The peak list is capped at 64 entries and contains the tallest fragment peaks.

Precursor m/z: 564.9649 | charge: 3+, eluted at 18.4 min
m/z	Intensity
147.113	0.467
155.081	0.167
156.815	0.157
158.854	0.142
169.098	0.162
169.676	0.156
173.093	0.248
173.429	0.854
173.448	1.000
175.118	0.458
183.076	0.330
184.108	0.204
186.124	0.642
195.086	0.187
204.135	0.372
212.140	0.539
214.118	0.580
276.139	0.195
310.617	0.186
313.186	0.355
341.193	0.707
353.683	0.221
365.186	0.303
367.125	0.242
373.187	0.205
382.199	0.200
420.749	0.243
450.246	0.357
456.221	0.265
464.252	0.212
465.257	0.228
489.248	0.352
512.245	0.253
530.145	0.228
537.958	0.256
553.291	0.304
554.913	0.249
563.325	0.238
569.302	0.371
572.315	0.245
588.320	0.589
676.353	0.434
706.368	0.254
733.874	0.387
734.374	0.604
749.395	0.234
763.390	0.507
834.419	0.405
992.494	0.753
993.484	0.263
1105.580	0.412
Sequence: M(+15.99)KNVVIGTAGHIDHGK
Confidence: 0.99
Error: -2.9 ppm | Bond coverage: 12 of 15 | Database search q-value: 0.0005 | Neutral mass: 1691.873 Da | Order not shown by the fragments: M1-K2, N3-V4, G7-T8
Fragment matches: y1 147.113, y2 204.135, y3 341.193, y4 456.221, y5 569.302, y6 706.368, y6^2+ 353.683, y7 763.390, y7^2+ 382.199, y8 834.419, y10 992.494, y11 1105.580, y11^2+ 553.291, b2 276.139, b4 489.248, b5 588.320, y2-H2O 186.124, y7-H2O^2+ 373.187, b2-CH4SO 212.140, int NVV 313.186

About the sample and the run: This one is from Clostridioides difficile 630. The protein sample was treated with trypsin for digestion. Spectra from Orbitrap Fusion, fragmentation method HCD.